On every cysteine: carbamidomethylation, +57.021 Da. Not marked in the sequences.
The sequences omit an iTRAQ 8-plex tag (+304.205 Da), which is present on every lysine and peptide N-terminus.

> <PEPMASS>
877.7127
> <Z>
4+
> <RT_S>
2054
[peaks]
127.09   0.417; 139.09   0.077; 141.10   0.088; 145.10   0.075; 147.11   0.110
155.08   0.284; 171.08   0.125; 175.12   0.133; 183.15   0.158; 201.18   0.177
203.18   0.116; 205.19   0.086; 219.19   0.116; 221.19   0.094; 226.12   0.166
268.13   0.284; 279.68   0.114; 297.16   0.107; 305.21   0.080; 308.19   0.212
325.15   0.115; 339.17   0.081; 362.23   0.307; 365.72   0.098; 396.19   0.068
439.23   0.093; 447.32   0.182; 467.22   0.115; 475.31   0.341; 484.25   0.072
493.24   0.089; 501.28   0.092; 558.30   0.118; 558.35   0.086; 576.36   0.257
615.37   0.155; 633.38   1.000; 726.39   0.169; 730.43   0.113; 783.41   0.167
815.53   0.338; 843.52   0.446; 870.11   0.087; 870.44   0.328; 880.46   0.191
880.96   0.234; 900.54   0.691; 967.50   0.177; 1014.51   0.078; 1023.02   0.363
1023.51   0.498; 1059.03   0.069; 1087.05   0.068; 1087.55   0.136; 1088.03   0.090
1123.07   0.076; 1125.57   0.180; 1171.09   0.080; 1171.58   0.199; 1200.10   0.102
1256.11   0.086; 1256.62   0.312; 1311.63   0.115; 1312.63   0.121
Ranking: none found

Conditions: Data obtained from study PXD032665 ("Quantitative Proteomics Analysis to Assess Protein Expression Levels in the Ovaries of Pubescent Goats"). Derived from Capra hircus. Recorded for this sample: strain: Anhui white goat; material: ovary; itraq mix: prepubertal and pubertal ovaries. The peptides result from digestion with trypsin. Instrument of acquisition: Q Exactive HF.